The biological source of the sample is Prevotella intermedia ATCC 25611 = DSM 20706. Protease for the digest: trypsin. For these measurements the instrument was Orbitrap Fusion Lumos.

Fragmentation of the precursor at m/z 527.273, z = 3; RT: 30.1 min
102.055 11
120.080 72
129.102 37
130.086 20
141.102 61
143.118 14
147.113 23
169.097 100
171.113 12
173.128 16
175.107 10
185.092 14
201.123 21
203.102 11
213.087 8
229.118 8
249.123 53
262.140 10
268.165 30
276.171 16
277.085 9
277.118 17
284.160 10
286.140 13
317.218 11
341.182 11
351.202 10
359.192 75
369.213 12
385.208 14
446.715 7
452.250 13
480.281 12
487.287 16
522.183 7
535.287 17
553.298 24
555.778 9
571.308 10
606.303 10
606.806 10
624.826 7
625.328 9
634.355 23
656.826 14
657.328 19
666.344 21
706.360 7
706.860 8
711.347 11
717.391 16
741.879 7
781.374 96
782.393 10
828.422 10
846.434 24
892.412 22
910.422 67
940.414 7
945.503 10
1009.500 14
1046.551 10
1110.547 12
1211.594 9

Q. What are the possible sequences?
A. PAVTTTVEM(+15.99)FKPDK (confidence 99%)

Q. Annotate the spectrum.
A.
147.113 → y1
262.140 → y2
359.192 → y3
487.287 → y4
634.355 → y5
1009.500 → y8
1110.547 → y9
555.778 → y9++
1211.594 → y10
606.303 → y10++
656.826 → y11++
706.360 → y12++
741.879 → y13++
169.097 → b2
268.165 → b3
369.213 → b4
571.308 → b6
129.102 → y1-H2O
130.086 → y1-NH3
341.182 → y3-H2O
717.391 → y6-CH4SO
846.434 → y7-CH4SO
446.715 → y7-H2O++
945.503 → y8-CH4SO
1046.551 → y9-CH4SO
624.826 → y11-CH4SO++
351.202 → b4-H2O
452.250 → b5-H2O
553.298 → b6-H2O
141.102 → a2
143.118 → int(AV-CO)
171.113 → int(AV)
173.128 → int(VT-CO)
175.107 → int(TT-CO)
185.092 → int(PD-CO)
201.123 → int(VT)
203.102 → int(TT)
213.087 → int(PD)
229.118 → int(VE)
276.171 → int(FK)
277.085 → int(EM(+15.99))
102.055 → imm. E
120.080 → imm. F
606.806 → y10++ isotope
625.328 → y11-CH4SO++ isotope
657.328 → y11++ isotope
706.860 → y12++ isotope

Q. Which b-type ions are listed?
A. b2, b3, b4 and b6.

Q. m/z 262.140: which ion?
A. Peak m/z 262.140 -> y2: the last 2 residues (DK), charge 1+.

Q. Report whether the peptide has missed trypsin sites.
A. Zero missed sites.